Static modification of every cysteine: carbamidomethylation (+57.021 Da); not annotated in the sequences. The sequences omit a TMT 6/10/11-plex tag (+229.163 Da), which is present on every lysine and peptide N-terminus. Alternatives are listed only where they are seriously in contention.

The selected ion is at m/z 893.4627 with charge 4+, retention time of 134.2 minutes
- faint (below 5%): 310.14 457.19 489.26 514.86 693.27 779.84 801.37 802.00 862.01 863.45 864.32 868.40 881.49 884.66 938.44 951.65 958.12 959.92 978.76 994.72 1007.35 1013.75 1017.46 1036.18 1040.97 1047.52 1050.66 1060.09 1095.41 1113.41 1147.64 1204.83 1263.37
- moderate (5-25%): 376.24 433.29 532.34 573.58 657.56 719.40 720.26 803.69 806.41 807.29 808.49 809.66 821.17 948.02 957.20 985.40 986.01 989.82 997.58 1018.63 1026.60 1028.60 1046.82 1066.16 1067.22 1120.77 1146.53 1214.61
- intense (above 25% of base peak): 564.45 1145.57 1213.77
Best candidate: VAGYVPETVPEETGPEAGSSAPGIGGAAEEVGK, highly likely, 90%
Modifications: only the fixed ones
Elemental formula: C150[13C]8H250N36[15N]2O55
Calculated monoisotopic mass: 3569.8143 Da
Mass error: +2.1 ppm
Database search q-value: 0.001
Neutral mass: 3569.822 Da
Assigned peaks:
ion	m/z
y1 +K	376.24
y2 +G	433.29
y3 +V	532.34
y12²⁺	657.56
y19²⁺	957.20
y20²⁺ +G	985.40
y21²⁺ +T	1036.18
y24²⁺ +PEE	1213.77
b3 +VAG	457.19
b5 +YV	719.40
b9	1145.57
b9-H2O²⁺	564.45
b5 13C	720.26
b9 13C	1146.53

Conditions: The sample originates from Homo sapiens. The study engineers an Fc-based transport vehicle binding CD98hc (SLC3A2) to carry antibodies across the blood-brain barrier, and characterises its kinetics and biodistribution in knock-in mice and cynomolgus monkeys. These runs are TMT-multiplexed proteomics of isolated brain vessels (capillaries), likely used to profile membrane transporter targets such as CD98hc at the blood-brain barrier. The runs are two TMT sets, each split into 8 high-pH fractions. Enzymatic digestion was performed using trypsin. The instrument was Orbitrap Fusion, and the fragmentation method was CID. Expect fragment mass errors of up to 0.5 m/z.